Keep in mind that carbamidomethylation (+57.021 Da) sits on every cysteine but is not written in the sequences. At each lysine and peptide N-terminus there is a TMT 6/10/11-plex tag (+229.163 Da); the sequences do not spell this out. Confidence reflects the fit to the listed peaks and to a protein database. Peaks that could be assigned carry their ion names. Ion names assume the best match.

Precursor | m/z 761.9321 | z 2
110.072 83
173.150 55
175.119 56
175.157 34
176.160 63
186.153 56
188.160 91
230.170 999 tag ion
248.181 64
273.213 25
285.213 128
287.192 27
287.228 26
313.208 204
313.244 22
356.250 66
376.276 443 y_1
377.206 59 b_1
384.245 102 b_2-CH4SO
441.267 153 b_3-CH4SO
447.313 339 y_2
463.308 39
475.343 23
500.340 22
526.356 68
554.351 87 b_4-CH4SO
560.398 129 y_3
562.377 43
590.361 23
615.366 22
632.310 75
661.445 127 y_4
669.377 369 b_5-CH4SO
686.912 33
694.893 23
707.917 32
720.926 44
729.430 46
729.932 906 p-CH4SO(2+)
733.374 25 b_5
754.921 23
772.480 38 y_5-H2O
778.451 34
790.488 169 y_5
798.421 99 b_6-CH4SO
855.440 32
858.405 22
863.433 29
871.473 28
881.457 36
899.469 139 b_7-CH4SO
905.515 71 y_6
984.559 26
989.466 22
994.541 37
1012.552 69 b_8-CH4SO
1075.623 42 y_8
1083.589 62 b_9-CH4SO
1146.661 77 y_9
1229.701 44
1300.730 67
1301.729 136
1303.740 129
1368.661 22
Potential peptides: {"M[Oxidation]AGLDETIAK": "secure"}
Modified residues: oxidation on M1
Chemical formula: C60[13C]8H117N13[15N]2O21S
Precursor error: +1.2 ppm
Backbone bonds with an ion: 8 of 9
Residues whose order the peaks leave open: G3-L4

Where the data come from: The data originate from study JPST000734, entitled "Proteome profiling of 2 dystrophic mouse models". The sample was obtained from Mus musculus. Sample conditions: strain: C57BL/6 background; material: tibialis anterior muscle; health: mixed: healthy and Duchenne muscular dystrophy models; time: 16 weeks of age; multiplexed genotypes: wild type, mdx, mdx52 (3 mice each); fraction: IEF fraction 38. Digestion was done with trypsin. Acquired on Q Exactive with HCD.